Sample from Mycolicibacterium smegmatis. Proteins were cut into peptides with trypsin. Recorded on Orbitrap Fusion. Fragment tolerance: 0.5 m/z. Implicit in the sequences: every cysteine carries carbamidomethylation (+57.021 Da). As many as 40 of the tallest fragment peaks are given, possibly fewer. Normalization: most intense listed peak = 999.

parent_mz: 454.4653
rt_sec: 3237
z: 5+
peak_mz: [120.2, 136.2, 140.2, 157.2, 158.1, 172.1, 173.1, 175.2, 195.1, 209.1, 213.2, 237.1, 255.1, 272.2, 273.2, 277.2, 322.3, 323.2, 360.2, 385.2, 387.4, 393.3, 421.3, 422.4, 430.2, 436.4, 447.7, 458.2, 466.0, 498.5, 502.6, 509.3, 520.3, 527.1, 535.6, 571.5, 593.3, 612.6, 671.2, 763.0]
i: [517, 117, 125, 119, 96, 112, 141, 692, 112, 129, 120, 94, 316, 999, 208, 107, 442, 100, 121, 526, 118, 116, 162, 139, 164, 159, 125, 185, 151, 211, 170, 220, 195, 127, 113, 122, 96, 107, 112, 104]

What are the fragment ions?
175.2: y1 +R, 272.2: y2 +P, 385.2: y3 +I, 498.5: y4 +L, 571.5: y11++, 671.2: y13++ +AK, 322.3: b3 +LAH, 421.3: b4 +V, 436.4: b8++, 393.3: a4, 157.2: a2 or y1-H2O, 120.2: imm. F

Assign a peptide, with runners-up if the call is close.
LAHVLAEHGAKPGATVAFLIPR
Estimated probability: 0.99

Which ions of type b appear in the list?
b3, b4 and b8.

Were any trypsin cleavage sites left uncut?
None were missed.